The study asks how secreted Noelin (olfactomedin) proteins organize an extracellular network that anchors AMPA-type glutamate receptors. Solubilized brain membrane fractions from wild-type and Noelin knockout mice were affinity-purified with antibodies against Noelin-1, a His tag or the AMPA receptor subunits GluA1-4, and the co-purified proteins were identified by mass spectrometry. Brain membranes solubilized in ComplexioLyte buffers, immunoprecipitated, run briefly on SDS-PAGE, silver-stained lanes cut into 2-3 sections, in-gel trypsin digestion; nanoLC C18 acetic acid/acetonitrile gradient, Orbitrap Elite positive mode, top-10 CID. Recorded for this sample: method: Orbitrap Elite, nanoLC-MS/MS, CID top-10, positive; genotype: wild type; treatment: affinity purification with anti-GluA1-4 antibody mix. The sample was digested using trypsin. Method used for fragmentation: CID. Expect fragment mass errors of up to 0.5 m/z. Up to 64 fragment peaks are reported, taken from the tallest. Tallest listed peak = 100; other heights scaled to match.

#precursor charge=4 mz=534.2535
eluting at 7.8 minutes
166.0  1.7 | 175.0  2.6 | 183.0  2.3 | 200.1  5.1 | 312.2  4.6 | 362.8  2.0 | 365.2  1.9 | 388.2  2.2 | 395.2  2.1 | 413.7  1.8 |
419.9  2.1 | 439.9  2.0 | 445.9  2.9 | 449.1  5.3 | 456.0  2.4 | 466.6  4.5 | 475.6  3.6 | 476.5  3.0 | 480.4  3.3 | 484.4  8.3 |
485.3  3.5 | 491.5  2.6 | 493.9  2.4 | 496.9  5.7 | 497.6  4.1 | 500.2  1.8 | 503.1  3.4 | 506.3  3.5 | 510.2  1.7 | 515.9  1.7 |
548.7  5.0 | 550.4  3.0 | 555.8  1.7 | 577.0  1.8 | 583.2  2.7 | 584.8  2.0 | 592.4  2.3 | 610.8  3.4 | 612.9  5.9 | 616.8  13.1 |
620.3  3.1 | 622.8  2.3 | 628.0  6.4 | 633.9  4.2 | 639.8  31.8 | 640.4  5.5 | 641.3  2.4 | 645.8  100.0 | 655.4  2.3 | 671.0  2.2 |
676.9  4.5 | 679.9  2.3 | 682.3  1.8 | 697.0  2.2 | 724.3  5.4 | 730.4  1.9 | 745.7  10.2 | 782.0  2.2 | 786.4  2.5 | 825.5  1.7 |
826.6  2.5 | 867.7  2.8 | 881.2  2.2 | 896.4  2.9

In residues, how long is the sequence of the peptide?
Residue count: 19.

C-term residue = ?
Arginine, R.

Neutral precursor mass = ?
2132.985 Da = 4 × (m/z − 1.00728).

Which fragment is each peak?
175.0 → y1 +R
312.2 → y2 +H
449.1 → y3 +H
550.4 → y4 +T
724.3 → y6 +SS
896.4 → y8 +AT
484.4 → y9++ +A
612.9 → y11++ +EQ
676.9 → y12++ +Q
745.7 → y13++ +H
616.8 → y16+++ +TEK
645.8 → y17+++ +S
200.1 → b2 +AQ
388.2 → b4 +ST
655.4 → b12++
639.8 → y17-H2O+++

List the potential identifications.
AQSTEKHQEQAATSSTHHR (confidence 99%)

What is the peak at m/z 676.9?
At m/z 676.9: y12++, corresponding to the last 12 residues (QEQAATSSTHHR), charge 2+.

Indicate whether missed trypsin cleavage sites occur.
The peptide has 1, after K6.

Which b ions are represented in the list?
b2, b4 and b12.

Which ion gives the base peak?
The ion at m/z 645.8 is y17+++, corresponding to the last 17 residues (STEKHQEQAATSSTHHR), charge 3+.